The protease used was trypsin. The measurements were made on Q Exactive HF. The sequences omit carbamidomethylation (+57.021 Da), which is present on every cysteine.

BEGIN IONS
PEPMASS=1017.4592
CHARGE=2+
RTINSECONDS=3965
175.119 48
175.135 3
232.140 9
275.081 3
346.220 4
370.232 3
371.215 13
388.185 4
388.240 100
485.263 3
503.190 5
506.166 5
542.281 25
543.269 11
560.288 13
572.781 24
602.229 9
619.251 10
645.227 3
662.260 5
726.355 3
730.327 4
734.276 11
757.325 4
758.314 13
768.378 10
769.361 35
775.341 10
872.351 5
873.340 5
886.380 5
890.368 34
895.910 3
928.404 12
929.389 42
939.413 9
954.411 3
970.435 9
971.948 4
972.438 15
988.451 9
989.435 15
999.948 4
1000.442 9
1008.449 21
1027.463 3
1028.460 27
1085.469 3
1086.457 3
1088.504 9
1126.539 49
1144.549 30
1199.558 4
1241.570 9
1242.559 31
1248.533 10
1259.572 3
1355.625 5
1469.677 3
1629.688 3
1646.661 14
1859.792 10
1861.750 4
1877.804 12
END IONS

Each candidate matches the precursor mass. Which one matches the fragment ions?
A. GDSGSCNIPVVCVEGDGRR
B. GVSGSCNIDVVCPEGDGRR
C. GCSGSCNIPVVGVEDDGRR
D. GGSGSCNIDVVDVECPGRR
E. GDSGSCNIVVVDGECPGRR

Choice B, GVSGSCNIDVVCPEGDGRR. Matching the b and y ions to the spectrum gives 5 for A, 18 for B, 4 for C, 6 for D and 9 for E.

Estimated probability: 99%
Peaks accounted for: y3 (388.240) | y10-H2O (1126.539) | y1 (175.119) | y8-NH3 (929.389) | y7-NH3 (769.361) | b9 (890.368) | y11-NH3 (1242.559) | y10 (1144.549) | y9-NH3 (1028.460) | y5-H2O (542.281) | y10++ (572.781) | prec-H2O++ (1008.449) | b10 (989.435) | b16 (1646.661) | y3-NH3 (371.215) | b8-NH3 (758.314) | y5 (560.288) | y17 (1877.804) | y8-H2O (928.404) | y5-NH3 (543.269) | b12 (1248.533) | b18 (1859.792) | b8 (775.341) | y7-H2O (768.378) | y11-H2O (1241.570) | b11 (1088.504) | y17++ (939.413) | b9-NH3 (873.340) | b9-H2O (872.351) | int(CNID) (503.190) | b7 (662.260) | y12-NH3 (1355.625) | b5 (388.185) | b8-H2O (757.325) | y13-NH3 (1469.677) | y9-H2O (1027.463) | y3-H2O (370.232) | y11 (1259.572) | y16++ (895.910) | y4-H2O (485.263) | b7-NH3 (645.227) | int(CN) (275.081) | y14-NH3 (1629.688)